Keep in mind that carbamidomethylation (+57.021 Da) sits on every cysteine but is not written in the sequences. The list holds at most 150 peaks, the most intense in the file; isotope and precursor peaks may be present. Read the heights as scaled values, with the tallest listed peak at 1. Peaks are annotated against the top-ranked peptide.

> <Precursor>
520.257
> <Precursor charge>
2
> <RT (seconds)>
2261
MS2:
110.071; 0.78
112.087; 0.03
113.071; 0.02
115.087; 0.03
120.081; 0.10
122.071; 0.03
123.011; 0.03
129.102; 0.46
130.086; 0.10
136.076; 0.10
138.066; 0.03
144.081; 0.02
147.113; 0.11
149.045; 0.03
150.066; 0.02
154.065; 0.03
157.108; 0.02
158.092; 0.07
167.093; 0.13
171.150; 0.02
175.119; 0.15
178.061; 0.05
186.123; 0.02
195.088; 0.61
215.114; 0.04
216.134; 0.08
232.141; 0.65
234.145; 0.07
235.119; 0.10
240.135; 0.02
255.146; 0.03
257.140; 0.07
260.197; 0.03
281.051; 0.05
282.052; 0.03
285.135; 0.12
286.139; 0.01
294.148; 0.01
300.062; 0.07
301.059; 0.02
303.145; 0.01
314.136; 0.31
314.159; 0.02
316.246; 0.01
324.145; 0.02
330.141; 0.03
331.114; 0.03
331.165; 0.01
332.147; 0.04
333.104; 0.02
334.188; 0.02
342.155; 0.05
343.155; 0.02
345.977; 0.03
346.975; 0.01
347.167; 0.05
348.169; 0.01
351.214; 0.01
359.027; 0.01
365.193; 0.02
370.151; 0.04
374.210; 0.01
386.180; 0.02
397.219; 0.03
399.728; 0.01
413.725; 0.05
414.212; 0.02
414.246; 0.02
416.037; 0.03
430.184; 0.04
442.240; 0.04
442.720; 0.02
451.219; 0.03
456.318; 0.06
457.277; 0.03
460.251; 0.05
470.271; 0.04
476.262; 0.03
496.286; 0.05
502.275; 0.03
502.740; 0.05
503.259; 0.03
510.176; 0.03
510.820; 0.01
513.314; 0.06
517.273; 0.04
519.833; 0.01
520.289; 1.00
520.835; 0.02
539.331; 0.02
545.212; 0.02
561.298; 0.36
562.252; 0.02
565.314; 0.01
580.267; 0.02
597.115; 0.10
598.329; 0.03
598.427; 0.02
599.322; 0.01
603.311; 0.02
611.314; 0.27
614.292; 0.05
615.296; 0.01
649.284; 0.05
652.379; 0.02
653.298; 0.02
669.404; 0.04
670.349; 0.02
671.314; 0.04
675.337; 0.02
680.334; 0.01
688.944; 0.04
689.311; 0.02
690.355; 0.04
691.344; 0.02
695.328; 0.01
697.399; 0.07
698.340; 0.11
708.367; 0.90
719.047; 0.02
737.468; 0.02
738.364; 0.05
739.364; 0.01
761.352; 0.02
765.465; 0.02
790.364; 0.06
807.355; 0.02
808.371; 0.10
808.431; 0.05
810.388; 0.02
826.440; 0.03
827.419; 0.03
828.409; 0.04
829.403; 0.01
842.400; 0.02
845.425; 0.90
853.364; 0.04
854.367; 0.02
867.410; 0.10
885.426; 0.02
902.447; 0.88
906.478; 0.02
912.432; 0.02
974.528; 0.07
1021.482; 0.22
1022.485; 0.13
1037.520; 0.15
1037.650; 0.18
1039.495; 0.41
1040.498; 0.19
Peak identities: 110.071 = H immonium, 112.087 = R-NH3 immonium, 120.081 = F immonium, 157.108 = y1-H2O+, 158.092 = y1-NH3+, 167.093 = a2+, 175.119 = y1+, 195.088 = b2+, 215.114 = y2-NH3+, 232.141 = y2+, 257.140 = internal HF-CO, 285.135 = internal HF, 286.139 = internal IN(+0.98)G, 314.136 = b3-H2O+, 330.141 = y3-NH3+, 332.147 = b3+, 342.155 = internal GHF, 347.167 = y3+, 348.169 = y3+ iso1, 386.180 = internal HFT, 414.212 = y7-H2O++, 442.240 = y4-H2O+, 442.720 = y8-H2O++, 460.251 = y4+, 561.298 = y5+, 562.252 = b5-H2O+, 580.267 = b5+, 675.337 = b6-H2O+, 690.355 = y6-H2O+, 691.344 = y6-NH3+, 708.367 = y6+, 790.364 = b7-H2O+, 808.371 = b7+, 827.419 = y7-H2O+, 845.425 = y7+, 885.426 = y8-NH3+, 902.447 = y8+
Call: HGHFTIN(+0.98)GR - 0.99
Modified residues: deamidation on N7 | Formula: C45H66N16O13 | Calculated monoisotopic mass: 1038.4995 Da | Cleavages seen: 8 of 8 | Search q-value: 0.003 | Observed mass: 1038.499 Da

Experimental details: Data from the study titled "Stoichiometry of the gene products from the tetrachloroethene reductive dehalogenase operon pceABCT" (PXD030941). Enzymatic digestion was performed using trypsin. What were the spectra measured on? Orbitrap Exploris 480.